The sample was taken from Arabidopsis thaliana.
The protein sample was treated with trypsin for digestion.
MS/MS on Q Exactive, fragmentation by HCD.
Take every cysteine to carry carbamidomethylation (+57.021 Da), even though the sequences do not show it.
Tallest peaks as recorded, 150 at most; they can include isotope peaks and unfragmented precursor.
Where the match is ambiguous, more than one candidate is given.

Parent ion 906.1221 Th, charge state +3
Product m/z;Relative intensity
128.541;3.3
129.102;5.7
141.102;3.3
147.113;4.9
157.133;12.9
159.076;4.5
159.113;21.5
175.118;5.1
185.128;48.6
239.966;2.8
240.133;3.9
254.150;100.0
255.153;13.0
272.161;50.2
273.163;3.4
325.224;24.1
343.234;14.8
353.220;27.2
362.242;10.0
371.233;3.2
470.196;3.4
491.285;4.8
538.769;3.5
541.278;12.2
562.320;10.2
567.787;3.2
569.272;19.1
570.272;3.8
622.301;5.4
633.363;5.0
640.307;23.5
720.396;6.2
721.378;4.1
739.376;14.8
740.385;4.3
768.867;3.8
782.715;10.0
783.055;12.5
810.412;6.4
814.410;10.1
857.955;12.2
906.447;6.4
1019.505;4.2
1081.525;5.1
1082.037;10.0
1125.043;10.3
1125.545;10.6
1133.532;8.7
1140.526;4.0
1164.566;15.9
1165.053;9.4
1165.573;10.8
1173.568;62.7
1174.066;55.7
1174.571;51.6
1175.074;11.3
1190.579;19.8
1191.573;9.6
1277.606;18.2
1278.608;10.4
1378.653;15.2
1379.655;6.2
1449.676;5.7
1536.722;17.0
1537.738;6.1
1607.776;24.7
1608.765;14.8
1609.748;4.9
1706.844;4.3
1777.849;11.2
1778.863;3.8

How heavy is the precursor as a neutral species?
It comes to 2715.344 Da, via (m/z − 1.00728) × 3.

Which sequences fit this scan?
LASVPSGGGGGVAVASATSGGGGGGGASAAESKK - confident, 99%

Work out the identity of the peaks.
129.102 y1-H2O, 147.113 y1, 157.133 a2, 159.076 int. AS, 185.128 b2, 254.150 b3-H2O, 255.153 b3-H2O iso1, 272.161 b3, 273.163 b3 iso1, 343.234 a4, 353.220 b4-H2O, 362.242 y3, 371.233 b4, 491.285 y4, 538.769 y13 2+, 562.320 y5, 633.363 y6, 720.396 y7, 768.867 y19 2+, 1019.505 y12, 1081.525 y28 2+, 1125.043 y29 2+, 1125.545 y29 2+ iso1, 1164.566 y30-H2O 2+, 1165.053 y30-NH3 2+, 1173.568 y30 2+, 1174.066 y30 2+ iso1, 1174.571 y30 2+ iso2, 1175.074 y30 2+ iso3, 1190.579 y15, 1191.573 y15 iso1, 1277.606 y16, 1278.608 y16 iso1, 1378.653 y17, 1379.655 y17 iso1, 1449.676 y18, 1536.722 y19, 1537.738 y19 iso1, 1607.776 y20, 1706.844 y21, 1777.849 y22, 1778.863 y22 iso1

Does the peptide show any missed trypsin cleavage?
The chain stayed uncut after K33, which makes 1.

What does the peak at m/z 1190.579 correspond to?
Ion y15 is the peak at m/z 1190.579: the last 15 residues (GGGGGGGASAAESKK), charge 1+.